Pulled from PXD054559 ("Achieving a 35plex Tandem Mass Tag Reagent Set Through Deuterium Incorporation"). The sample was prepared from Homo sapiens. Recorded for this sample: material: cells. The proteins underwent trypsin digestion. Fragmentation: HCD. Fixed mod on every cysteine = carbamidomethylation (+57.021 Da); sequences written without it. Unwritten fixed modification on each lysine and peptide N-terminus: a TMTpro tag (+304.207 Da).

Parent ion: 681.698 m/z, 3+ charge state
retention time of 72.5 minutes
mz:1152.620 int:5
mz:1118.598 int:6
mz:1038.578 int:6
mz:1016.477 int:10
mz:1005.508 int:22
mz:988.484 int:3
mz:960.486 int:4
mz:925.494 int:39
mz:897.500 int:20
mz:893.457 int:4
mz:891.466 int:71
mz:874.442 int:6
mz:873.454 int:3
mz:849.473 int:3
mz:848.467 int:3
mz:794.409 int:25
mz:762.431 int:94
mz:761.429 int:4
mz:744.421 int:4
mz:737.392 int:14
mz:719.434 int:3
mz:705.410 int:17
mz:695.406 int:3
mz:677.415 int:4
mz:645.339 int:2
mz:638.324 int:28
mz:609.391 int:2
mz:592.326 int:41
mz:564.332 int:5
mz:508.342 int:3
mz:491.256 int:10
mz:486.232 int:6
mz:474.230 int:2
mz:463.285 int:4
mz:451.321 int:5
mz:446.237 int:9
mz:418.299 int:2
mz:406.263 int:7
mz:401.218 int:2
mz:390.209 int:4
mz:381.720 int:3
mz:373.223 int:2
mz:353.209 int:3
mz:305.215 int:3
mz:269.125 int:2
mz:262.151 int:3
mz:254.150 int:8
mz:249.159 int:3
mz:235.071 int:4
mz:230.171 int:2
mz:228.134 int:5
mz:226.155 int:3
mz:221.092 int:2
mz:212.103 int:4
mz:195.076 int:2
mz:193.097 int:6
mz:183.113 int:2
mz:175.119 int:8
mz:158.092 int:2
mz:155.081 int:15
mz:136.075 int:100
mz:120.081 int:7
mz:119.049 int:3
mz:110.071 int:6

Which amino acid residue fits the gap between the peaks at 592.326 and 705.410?
The gap is 113.084, which matches leucine or isoleucine (L/I), residue mass 113.084.

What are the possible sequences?
TGELGYLNPGVFTQSR
Reliability: 99%

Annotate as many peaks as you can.
120.081: immonium F, 136.075: immonium Y, 155.081: internal PG, 158.092: y_1-NH3, 175.119: y_1, 193.097: internal GY-CO, 212.103: internal NP, 221.092: internal GY, 228.134: internal LN, 254.150: internal PGV, 262.151: y_2, 269.125: internal NPG, 305.215: intact tag, 390.209: y_3, 401.218: internal PGVF, 406.263: b_1, 446.237: y_8++, 463.285: b_2, 474.230: y_4-NH3, 491.256: y_4, 564.332: a_3, 592.326: b_3, 638.324: y_5, 677.415: a_4, 705.410: b_4, 737.392: y_6, 744.421: b_5-H2O, 762.431: b_5, 794.409: y_7, 873.454: y_8-H2O, 874.442: y_8-NH3, 891.466: y_8, 897.500: a_6, 925.494: b_6, 988.484: y_9-NH3, 1005.508: y_9, 1038.578: b_7, 1118.598: y_10, 1152.620: b_8

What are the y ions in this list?
y1, y2, y3, y4, y5, y6, y7, y8, y9 and y10.